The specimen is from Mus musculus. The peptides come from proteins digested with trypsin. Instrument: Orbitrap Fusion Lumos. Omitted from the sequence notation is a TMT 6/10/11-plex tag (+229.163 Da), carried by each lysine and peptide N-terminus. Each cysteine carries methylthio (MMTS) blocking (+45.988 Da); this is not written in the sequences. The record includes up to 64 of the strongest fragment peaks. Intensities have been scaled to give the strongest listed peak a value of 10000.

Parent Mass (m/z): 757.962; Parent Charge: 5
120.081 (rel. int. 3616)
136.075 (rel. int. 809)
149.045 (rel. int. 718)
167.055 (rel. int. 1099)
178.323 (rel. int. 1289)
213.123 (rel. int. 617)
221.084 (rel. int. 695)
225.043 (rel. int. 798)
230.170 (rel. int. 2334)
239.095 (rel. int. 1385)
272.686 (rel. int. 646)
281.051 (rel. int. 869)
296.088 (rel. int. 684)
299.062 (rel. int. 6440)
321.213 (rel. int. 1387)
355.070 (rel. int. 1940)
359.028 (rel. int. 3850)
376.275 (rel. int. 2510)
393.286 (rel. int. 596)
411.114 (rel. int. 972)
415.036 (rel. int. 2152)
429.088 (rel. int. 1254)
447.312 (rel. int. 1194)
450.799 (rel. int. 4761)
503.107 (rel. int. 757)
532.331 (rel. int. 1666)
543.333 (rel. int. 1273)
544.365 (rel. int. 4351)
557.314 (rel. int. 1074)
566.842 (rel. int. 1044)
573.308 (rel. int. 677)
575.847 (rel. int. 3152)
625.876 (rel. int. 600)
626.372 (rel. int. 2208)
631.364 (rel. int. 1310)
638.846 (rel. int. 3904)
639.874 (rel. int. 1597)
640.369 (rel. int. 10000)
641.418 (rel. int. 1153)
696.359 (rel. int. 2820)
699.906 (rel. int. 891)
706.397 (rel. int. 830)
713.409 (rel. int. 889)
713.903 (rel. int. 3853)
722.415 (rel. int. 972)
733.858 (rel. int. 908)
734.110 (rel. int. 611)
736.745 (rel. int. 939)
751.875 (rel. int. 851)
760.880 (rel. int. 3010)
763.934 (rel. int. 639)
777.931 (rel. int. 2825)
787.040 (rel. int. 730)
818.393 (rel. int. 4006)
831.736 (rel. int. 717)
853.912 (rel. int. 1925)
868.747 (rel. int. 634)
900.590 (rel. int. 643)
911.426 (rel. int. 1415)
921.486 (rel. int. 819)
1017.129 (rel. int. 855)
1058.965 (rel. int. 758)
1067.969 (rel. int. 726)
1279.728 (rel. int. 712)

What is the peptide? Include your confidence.
KVVDYSQFQES[Phospho]DDADEDYGRDSGPPAK (prob. 0.98)

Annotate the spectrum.
376.275 [y1]; 447.312 [y2]; 544.365 [y3]; 272.686 [y3++]; 641.418 [y4]; 321.213 [y4++]; 557.314 [y9++]; 638.846 [y10++]; 696.359 [y11++]; 760.880 [y12++]; 818.393 [y13++]; 853.912 [y14++]; 911.426 [y15++]; 393.286 [b3++]; 900.590 [b4]; 450.799 [b4++]; 532.331 [b5++]; 575.847 [b6++]; 639.874 [b7++]; 713.409 [b8++]; 751.875 [y12-H2O++]; 1067.969 [y18-H3PO4++]; 566.842 [b6-H2O++]; 631.364 [b7-NH3++]; 120.081 [imm F]; 136.075 [imm Y]; 230.170 [intact tag]

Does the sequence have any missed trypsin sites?
2: after K1 and R20.

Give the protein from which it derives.
Nuclear ubiquitous casein and cyclin-dependent kinase substrate 1 (Nucks1, Q80XU3), residues 9 to 35.

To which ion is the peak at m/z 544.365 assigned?
m/z 544.365 is y3: the last 3 residues (PAK), charge 1+.

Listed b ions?
b3, b4, b5, b6, b7 and b8.